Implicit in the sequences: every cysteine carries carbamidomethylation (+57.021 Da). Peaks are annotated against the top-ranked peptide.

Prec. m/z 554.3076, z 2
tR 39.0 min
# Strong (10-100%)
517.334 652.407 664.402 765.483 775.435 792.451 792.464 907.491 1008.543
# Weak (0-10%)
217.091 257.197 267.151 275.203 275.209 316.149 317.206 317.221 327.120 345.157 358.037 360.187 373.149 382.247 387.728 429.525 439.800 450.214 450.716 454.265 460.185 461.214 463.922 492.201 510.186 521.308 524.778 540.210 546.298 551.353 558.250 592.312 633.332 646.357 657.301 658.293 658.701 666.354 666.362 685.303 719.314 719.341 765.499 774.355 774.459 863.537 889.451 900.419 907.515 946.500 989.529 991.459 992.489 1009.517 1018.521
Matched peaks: 317.221: y3 +GLK, 517.334: y5 +SL, 664.402: y6 +F, 792.464: y7 +Q, 907.491: y8 +D, 1008.543: y9 +T, 316.149: b3 +VTD, 774.459: y7-H2O, 775.435: y7-NH3, 387.728: y7-H2O++, 774.355: b7-NH3
Top hit: VTDQFSLGLK [0.99]
Matched intensity: 49%; Backbone bonds with an ion: 6 of 9; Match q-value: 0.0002; Precursor neutral mass: 1106.601 Da

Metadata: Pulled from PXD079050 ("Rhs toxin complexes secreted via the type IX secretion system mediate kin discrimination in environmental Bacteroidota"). Sample species: Chryseobacterium nematophagum. Recorded for this sample: material: culture supernatant (secreted proteins); genotype: wild type; time: overnight culture; extract: TCA precipitation. Digest: trypsin. Tandem mass spectra were obtained on timsTOF HT.